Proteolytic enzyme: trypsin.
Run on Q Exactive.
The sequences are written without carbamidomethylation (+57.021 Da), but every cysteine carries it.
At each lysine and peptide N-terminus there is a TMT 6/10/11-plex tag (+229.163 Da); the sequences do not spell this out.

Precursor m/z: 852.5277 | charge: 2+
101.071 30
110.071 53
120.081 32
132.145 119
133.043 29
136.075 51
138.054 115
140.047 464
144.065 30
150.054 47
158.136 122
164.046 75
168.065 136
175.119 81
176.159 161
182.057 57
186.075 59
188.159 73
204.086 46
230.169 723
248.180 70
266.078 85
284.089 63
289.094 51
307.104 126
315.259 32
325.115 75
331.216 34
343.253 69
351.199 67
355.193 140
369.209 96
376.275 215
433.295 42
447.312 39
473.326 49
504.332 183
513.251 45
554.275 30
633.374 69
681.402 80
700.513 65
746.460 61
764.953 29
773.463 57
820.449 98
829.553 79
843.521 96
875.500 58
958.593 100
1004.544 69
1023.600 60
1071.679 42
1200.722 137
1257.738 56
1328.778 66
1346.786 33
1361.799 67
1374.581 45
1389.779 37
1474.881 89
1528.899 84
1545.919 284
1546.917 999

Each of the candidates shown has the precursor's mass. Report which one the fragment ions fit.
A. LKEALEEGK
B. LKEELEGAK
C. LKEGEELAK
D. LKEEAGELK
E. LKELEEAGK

Best fit: B
b and y ions matched to peaks: 10 for A, 17 for B, 11 for C, 11 for D and 14 for E.

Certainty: 99%
Identified fragments: tag ion 230.17, a1 315.26, b1 343.25, y1 376.28, y2 447.31, y3 504.33, y4 633.37, y8++ 681.40, b2 700.51, y5 746.46, b3 829.55, p-H2O++ 843.52, y6 875.50, b4 958.59, y7 1004.54, b5 1071.68, b6 1200.72, b7 1257.74, b8 1328.78, y8 1361.80